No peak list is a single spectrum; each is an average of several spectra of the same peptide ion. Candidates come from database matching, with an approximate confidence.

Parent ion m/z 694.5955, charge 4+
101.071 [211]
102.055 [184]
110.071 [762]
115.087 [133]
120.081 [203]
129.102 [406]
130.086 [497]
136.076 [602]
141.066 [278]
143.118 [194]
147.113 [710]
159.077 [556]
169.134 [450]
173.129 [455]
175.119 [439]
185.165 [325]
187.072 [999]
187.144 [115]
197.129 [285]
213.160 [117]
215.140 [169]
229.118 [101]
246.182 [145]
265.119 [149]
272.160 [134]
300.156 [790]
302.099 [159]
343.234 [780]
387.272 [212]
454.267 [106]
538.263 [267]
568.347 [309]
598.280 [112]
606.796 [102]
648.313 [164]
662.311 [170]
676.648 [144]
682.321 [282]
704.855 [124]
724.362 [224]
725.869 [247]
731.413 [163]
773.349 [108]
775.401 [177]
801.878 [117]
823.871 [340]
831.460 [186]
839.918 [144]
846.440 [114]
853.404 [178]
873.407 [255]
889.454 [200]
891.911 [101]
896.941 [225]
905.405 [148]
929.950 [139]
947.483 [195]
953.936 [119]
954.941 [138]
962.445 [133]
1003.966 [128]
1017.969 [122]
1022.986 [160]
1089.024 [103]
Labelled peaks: 147.113 y_1, 246.182 y_2, 343.234 y_3, 568.347 y_5, 731.413 y_6, 846.440 y_7, 1089.024 y_18++, 187.072 b_2, 300.156 b_3, 1022.986 b_18++, 129.102 y_1-H2O, 130.086 y_1-NH3, 454.267 y_4-NH3, 159.077 a_2, 272.160 a_3, 169.134 internal PV-CO, 185.165 internal LV-CO, 187.144 internal TL-CO, 197.129 internal PV, 213.160 internal LV, 215.140 internal TL, 101.071 Imm-Q, 102.055 Imm-E, 110.071 Imm-H, 136.076 Imm-Y
Candidates:
1. GELVTVSETLQQILENHDYPQPVK and a potassium ion in place of a proton (+37.956 Da), position not fixed by the fragments [90%]
Source protein: 33 kDa chaperonin (hslO, P0A6Y5)
Position in protein: 19-42

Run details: In terms of species, the sample is from Escherichia coli. Fragment ions were generated by HCD.